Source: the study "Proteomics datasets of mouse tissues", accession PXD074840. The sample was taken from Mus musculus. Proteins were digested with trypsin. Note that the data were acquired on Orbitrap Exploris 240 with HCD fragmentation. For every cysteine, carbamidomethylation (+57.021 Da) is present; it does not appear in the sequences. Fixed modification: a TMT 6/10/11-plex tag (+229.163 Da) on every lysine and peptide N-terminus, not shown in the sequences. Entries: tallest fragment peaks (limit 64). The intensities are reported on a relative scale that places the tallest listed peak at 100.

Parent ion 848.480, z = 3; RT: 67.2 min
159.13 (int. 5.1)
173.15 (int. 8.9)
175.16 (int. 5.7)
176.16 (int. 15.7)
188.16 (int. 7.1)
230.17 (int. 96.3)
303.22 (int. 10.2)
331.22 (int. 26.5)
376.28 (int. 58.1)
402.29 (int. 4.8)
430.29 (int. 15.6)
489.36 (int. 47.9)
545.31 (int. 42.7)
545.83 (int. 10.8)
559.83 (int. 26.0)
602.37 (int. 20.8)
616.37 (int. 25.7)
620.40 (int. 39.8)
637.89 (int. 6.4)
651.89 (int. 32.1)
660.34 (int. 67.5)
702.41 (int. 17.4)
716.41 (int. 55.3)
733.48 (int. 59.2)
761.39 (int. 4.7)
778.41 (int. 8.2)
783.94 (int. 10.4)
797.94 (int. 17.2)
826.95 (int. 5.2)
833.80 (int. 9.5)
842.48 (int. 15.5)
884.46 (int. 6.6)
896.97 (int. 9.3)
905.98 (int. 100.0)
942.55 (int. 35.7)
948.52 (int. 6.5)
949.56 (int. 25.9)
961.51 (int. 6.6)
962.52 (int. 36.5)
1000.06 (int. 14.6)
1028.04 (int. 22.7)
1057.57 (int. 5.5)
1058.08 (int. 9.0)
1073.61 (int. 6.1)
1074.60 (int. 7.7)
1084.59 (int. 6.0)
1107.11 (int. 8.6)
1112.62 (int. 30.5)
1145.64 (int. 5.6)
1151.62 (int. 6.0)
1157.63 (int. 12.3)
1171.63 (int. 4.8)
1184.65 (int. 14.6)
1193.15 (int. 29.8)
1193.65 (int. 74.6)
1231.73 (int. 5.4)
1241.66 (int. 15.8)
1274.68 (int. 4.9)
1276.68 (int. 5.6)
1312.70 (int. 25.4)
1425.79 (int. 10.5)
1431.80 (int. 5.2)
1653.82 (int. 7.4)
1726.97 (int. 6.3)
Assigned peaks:
y1: 376.28
y2: 489.36
y3: 620.40
y4: 733.48
y6: 949.56
y7: 1112.62
y8: 1241.66
y9: 1312.70
y10: 1425.79
y12++: 942.55
y13++: 1000.06
y14++: 1057.57
y15++: 1107.11
b1: 331.22
b2: 430.29
b3: 545.31
b4: 660.34
b5: 761.39
b6++: 559.83
b7: 1231.73
b7++: 616.37
b8++: 651.89
b9: 1431.80
b9++: 716.41
b10++: 797.94
b12++: 905.98
b13++: 962.52
b14++: 1028.04
b15++: 1084.59
b12-H2O++: 896.97
a1: 303.22
a2: 402.29
parent-H2O+++: 842.48
whole tag: 230.17
y14++ 13C: 1058.08
Likeliest peptide: TVDDTKLAEYTDLMLK (prob. 99%)
PTMs: only the fixed ones
Chemical formula: C105[13C]12H194N21[15N]3O35S
Share of listed intensity explained: 75%
Bond coverage: 14 of 15
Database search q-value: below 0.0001
Species: Mus musculus
Measured neutral mass: 2542.418 Da